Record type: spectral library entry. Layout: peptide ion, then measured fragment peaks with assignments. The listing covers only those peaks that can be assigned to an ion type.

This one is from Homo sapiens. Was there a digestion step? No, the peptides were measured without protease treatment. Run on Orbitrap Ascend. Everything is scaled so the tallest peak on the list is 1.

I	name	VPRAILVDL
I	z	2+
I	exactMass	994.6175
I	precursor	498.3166
m/z,rel. int.,ion
132.102,0.14,y1
185.165,0.03,internal-LV-28
187.108,0.06,internal-VD-28
213.160,0.02,internal-LV
215.103,0.07,internal-VD
229.119,0.08,y2-18
247.129,0.44,y2
328.187,0.04,y3-18
346.198,0.02,y3
353.230,0.02,b3
424.268,0.02,b4
438.281,0.02,internal-PRAI
509.356,0.06,a5
537.351,0.21,b5
551.367,0.07,internal-PRAIL
622.441,0.19,a6
633.407,0.01,b6-17
650.435,0.93,b6
721.509,0.32,a7
749.504,0.98,b7
799.506,0.01,y7
864.531,1.00,b8
878.545,0.02,y8-18
896.558,0.08,y8
How sure: very high

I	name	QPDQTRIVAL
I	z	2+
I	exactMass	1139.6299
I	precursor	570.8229
m/z,rel. int.,ion
132.102,0.17,y1
203.139,0.34,y2
208.108,0.14,b2-18
209.092,0.09,b2-17
672.441,0.16,y6
709.327,0.69,b6-17
800.499,0.14,y7
822.411,0.79,b7-17
915.527,0.35,y8
920.497,0.23,b8-18
921.480,1.00,b8-17
991.535,0.18,b9-18
992.517,0.57,b9-17
1009.541,0.38,b9
1012.576,0.12,y9
How sure: very high